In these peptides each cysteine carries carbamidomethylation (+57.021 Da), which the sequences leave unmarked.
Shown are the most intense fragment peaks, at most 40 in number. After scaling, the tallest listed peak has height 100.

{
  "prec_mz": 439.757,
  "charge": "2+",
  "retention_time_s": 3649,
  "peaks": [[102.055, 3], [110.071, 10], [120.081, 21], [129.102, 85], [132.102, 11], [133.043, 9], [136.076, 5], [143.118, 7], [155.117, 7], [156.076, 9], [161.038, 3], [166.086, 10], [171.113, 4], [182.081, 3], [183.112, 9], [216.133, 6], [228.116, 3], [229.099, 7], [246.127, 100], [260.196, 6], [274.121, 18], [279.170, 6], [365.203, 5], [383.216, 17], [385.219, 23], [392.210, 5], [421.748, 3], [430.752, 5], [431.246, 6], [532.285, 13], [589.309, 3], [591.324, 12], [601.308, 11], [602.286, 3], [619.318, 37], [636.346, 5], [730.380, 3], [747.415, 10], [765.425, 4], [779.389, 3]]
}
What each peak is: 120.081: F immonium, 132.102: y1, 260.196: y2, 365.203: b6-H2O++, 385.219: b3, 430.752: precursor-H2O++, 431.246: precursor-NH3++, 532.285: b4, 591.324: a5, 601.308: b5-H2O, 602.286: b5-NH3, 619.318: b5, 730.380: b6-NH3, 747.415: b6
Proposed peptide: RIDFSKL
Confidence: highly likely
Also possible: LRDFSKL - less likely
Modified residues: none
Monoisotopic mass: 877.5022 Da
Intensity explained: 33%
Bonds covered: 4 of 6
Measured neutral mass: 877.499 Da
Order not shown by the fragments: R1-D3

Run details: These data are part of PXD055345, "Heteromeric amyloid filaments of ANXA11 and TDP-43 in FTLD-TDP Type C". In terms of species, the sample is from Homo sapiens. Experimental condition: material: prefrontal cortex, sarkosyl-insoluble filament extract; clinical group: FTLD-TDP type C; extract: sarkosyl-insoluble, chymotrypsin digest; fraction: 1. For digestion, chymotrypsin was used. Instrument and fragmentation method: Q Exactive Plus, HCD.